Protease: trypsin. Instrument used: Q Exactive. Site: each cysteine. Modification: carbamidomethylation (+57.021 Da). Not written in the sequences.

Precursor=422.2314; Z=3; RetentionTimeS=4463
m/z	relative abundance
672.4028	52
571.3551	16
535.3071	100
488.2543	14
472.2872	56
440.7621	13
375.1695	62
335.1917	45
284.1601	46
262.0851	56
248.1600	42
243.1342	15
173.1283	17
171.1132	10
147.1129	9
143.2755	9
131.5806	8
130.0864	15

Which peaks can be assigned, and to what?
147.1129  y1
248.1600  y2
335.1917  y3
535.3071  y5
262.0851  b2
375.1695  b3
488.2543  b4
130.0864  y1-17
243.1342  int(LE)

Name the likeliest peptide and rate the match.
TCILEILSSTK
How sure: very strong